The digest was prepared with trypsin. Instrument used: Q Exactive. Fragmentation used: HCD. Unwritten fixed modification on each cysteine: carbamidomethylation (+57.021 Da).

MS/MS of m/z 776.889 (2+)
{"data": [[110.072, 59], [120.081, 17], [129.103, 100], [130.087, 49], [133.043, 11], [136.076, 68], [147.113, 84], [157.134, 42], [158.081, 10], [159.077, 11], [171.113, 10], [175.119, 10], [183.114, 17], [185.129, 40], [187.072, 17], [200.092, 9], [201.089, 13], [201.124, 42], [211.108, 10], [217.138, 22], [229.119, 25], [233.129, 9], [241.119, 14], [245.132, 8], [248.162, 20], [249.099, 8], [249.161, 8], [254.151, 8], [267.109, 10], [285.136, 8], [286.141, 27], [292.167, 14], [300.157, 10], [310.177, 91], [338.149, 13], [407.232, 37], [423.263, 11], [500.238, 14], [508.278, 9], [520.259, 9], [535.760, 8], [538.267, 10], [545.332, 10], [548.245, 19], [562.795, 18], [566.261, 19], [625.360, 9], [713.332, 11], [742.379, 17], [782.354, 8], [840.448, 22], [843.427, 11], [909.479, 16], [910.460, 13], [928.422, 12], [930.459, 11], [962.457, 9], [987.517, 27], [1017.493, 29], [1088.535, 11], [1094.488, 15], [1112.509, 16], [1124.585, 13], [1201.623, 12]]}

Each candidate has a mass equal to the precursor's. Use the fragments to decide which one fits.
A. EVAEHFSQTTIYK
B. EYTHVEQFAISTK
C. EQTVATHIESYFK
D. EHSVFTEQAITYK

Option A. Matched ions (b and y): 13 for A, 2 for B, 1 for C and 3 for D.

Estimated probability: 0.99
Labelled peaks: imm. H = 110.072, imm. F = 120.081, y1-H2O = 129.103, y1-NH3 = 130.087, imm. Y = 136.076, y1 = 147.113, int. VA = 171.113, int. AE = 201.089, a2 = 201.124, b2-H2O = 211.108, b2 = 229.119, int. EH-H2O = 249.099, int. EH = 267.109, int. HF = 285.136, y2-H2O = 292.167, b3 = 300.157, y2 = 310.177, int. AEH = 338.149, y3 = 423.263, a5 = 538.267, b5-H2O = 548.245, y9++ = 562.795, b5 = 566.261, y5 = 625.360, b6 = 713.332, b7-H2O = 782.354, y7 = 840.448, b8 = 928.422, y8 = 987.517, b10-H2O = 1112.509, y9 = 1124.585